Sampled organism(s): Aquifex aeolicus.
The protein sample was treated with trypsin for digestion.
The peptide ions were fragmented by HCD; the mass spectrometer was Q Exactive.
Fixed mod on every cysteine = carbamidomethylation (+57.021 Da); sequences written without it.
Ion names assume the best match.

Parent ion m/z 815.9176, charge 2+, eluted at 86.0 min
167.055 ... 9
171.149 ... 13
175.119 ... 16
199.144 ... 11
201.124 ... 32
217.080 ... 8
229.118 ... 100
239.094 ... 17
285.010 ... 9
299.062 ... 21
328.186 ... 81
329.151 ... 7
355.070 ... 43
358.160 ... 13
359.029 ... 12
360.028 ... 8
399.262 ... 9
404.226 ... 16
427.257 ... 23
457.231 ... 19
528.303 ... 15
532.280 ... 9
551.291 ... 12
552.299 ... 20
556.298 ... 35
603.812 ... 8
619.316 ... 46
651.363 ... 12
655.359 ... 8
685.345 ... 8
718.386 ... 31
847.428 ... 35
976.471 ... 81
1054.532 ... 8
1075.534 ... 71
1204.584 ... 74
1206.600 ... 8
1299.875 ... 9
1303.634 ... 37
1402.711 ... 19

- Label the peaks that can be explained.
  171.149 = internal-VV-CO | 175.119 = y1 | 199.144 = internal-VV | 201.124 = a2 | 229.118 = b2 | 328.186 = b3 | 358.160 = internal-EVE | 399.262 = a4 | 404.226 = y3 | 427.257 = b4 | 457.231 = internal-EVVE | 528.303 = a5 | 532.280 = y4 | 556.298 = b5 | 619.316 = y5 | 655.359 = b6 | 718.386 = y6 | 847.428 = y7 | 976.471 = y8 | 1075.534 = y9 | 1204.584 = y10 | 1303.634 = y11 | 1402.711 = y12

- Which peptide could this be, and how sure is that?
  VEVVEVEEVSQTQR - 99%

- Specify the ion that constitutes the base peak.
  Peak at m/z 229.118, assigned b2: the first 2 residues (VE), charge 1+.

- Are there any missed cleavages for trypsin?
  Count: 0.

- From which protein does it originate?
  Deoxyuridine 5'-triphosphate nucleotidohydrolase (dut, O66592), residues 126 to 139.

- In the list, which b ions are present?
  b2, b3, b4, b5 and b6.